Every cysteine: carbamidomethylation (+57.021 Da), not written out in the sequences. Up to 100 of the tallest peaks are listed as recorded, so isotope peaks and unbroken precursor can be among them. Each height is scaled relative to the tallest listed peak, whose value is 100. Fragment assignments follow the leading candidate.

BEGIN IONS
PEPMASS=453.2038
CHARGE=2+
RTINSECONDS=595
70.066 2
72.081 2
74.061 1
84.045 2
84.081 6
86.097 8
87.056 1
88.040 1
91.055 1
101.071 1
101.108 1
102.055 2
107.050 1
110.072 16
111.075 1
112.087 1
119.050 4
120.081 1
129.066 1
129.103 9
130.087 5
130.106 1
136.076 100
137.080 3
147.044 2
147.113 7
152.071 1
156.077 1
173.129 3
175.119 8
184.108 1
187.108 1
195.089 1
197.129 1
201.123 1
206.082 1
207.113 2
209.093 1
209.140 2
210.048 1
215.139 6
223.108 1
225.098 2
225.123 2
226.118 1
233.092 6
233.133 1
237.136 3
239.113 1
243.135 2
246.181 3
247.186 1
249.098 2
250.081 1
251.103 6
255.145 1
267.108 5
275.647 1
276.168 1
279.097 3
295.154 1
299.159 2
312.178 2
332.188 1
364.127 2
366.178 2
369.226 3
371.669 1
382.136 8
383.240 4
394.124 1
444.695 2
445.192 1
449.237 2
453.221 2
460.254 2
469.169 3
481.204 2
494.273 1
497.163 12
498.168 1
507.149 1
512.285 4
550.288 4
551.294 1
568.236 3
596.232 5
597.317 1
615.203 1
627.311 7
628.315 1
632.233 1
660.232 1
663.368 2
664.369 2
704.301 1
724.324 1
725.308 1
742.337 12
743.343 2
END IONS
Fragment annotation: y1 (147.113) | y2 (246.181) | y3 (383.240) | y4 (512.285) | y5 (627.311) | y6 (742.337) | y6(2+) (371.669) | b2 (279.097) | b3 (394.124) | b5 (660.232) | y1-H2O (129.103) | y1-NH3 (130.087) | y4-H2O (494.273) | y6-H2O (724.324) | y6-NH3 (725.308) | a2 (251.103) | a5 (632.233) | precursor-NH3(2+) (444.695) | internal-HV-CO (209.140) | internal-HV (237.136) | internal-EH-CO (239.113) | internal-EH-H2O (249.098) | internal-EH (267.108) | internal-DEH-H2O (364.127) | internal-EHV (366.178) | internal-DEH (382.136) | internal-DEHV (481.204) | internal-DDEH (497.163) | immonium V (72.081) | immonium E-H2O (84.045) | immonium K-NH3 (84.081) | immonium D (88.040) | immonium K (101.108) | immonium E (102.055) | immonium H (110.072) | immonium Y (136.076) | immonium H 13C (111.075) | y1-H2O 13C (130.106) | immonium Y 13C (137.080) | y2 13C (247.186) | internal-DDEH 13C (498.168) | y5 13C (628.315) | y6 13C (743.343)
Peptide matches: {"YDDEHVK": "99%"}
Modifications: none
Formula: C39H56N10O15
Calculated monoisotopic mass: 904.3927 Da
Intensity explained: 70%
Bond coverage: 6 of 6
Residues the ladder does not order: none

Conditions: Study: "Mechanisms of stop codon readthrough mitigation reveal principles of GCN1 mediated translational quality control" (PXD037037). Species in the dataset: Caenorhabditis elegans and Homo sapiens. Peptides were produced with trypsin as the protease. Instrument: Q Exactive HF (fragmentation by HCD).